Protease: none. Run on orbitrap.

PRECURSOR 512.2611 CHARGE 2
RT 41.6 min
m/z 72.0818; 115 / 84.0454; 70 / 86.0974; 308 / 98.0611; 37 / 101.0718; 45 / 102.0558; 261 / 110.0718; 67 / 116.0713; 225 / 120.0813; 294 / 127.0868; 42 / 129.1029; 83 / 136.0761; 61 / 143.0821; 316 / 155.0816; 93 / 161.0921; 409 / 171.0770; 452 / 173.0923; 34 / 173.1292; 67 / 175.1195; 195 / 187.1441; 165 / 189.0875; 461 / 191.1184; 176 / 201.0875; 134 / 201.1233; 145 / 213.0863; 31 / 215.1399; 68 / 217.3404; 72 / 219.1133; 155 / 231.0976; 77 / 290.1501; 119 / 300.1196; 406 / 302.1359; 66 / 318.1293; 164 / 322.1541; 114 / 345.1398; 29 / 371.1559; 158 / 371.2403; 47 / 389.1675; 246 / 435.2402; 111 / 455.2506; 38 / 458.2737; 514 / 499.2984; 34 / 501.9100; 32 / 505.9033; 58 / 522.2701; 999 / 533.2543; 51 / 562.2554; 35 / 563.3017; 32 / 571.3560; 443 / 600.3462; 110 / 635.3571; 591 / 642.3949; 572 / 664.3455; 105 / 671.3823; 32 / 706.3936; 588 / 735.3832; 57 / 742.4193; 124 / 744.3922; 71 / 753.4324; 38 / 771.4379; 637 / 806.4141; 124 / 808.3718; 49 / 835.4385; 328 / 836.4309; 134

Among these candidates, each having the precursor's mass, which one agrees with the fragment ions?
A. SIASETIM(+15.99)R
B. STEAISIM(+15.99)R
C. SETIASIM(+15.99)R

Answer: B

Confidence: 0.99
Fragment assignments: 84.0454 is imm(E-H2O), 86.0974 is imm(L/I), 102.0558 is imm(E), 161.0921 is a2, 171.0770 is b2-H2O, 173.0923 is int EA-CO, 173.1292 is int IS-CO, 175.1195 is y1, 189.0875 is b2, 201.0875 is int EA, 201.1233 is int IS, 213.0863 is int TE-H2O, 231.0976 is int TE, 300.1196 is b3-H2O, 302.1359 is int TEA, 318.1293 is b3, 322.1541 is y2, 371.1559 is b4-H2O, 371.2403 is y3-CH4SO, 389.1675 is b4, 435.2402 is y3, 458.2737 is y4-CH4SO, 522.2701 is y4, 571.3560 is y5-CH4SO, 635.3571 is y5, 642.3949 is y6-CH4SO, 706.3936 is y6, 771.4379 is y7-CH4SO, 835.4385 is y7